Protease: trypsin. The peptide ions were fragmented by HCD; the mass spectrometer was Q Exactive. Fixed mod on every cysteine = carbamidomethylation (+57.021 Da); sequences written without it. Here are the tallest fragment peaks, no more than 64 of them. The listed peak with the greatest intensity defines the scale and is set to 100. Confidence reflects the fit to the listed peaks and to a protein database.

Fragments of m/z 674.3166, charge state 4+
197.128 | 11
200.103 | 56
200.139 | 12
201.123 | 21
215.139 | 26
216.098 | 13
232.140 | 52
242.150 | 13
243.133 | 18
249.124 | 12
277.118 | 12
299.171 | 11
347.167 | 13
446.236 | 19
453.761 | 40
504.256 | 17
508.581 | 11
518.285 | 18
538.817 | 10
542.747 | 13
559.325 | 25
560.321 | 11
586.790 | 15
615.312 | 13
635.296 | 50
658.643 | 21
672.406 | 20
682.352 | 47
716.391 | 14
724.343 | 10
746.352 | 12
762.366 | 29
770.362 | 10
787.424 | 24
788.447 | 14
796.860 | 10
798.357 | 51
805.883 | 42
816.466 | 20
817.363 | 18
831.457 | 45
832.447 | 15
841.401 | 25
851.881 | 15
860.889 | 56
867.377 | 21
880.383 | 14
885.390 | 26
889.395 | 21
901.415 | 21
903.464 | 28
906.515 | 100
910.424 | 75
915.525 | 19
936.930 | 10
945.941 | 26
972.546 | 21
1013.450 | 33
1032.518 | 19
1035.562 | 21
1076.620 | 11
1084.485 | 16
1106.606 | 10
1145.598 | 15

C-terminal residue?
Residue: arginine (R).

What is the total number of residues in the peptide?
It has 24 residues.

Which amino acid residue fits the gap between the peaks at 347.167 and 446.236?
The step is 99.069; valine (V) has residue mass 99.068 and matches it.

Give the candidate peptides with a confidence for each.
1. ARFEMYSQASCGDDGLPHLIVDGR - 99%

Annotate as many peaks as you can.
232.14 = y_2 +GR; 347.17 = y_3 +D; 446.24 = y_4 +V; 559.33 = y_5 +I; 672.41 = y_6 +L; 906.52 = y_8 +PH; 453.76 = y_8²⁺; 1076.62 = y_10 +GL; 538.82 = y_10²⁺; 682.35 = y_13²⁺ +GDD; 762.37 = y_14²⁺ +C; 508.58 = y_14³⁺; 805.88 = y_15²⁺ +S; 841.40 = y_16²⁺ +A; 504.26 = b_4; 635.30 = b_5 +M; 798.36 = b_6 +Y; 885.39 = b_7 +S; 1013.45 = b_8 +Q; 1084.49 = b_9 +A; 542.75 = b_9²⁺; 867.38 = b_7-H2O; 770.36 = a_6; 200.10 = int QA; 216.10 = int SQ; 249.12 = int FE-CO; 277.12 = int FE